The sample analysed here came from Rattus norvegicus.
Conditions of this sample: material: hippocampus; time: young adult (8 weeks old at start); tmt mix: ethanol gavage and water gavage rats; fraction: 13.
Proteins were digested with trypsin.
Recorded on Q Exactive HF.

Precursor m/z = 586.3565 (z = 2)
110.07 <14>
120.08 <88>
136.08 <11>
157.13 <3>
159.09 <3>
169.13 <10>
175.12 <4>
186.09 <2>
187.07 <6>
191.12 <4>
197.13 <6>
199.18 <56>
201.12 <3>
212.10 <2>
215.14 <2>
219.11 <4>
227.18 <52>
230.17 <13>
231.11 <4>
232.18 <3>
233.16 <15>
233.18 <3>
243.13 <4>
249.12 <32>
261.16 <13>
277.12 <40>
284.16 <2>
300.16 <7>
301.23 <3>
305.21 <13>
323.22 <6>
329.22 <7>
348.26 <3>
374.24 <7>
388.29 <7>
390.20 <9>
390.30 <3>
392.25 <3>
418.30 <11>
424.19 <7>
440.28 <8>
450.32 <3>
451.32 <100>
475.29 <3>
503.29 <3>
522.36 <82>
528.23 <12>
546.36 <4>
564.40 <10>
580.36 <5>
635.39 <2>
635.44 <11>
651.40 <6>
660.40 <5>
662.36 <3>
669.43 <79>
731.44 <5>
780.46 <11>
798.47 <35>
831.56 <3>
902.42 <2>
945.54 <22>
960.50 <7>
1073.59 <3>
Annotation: 451.32 (y1), 120.08 (imm(F)), 522.36 (y2), 669.43 (y3), 199.18 (a2), 227.18 (b2), 277.12 (FE internal), 798.47 (y4), 249.12 (FE-CO internal), 945.54 (y5), 233.16 (LF-CO internal), 261.16 (LF internal), 305.21 (whole tag), 780.46 (y4-H2O), 390.20 (LFE internal), 424.19 (FEF internal), 374.24 (b3), 191.12 (FA-CO internal), 219.11 (FA internal), 503.29 (b4), 475.29 (a4)
Proposed peptides:
1) ILFEFAK[TMTpro] - secure
Modifications: a TMTpro tag on K7
Chemical formula: C52[13C]7H91N9[15N]2O13
Error: +0.9 ppm
Intensity explained: 75%
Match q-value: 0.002
Source protein: Adenylate cyclase type 9 (Adcy9, M0R5U4)
Position in protein: 1157-1163
Organism: Rattus norvegicus
Residues the ladder does not order: none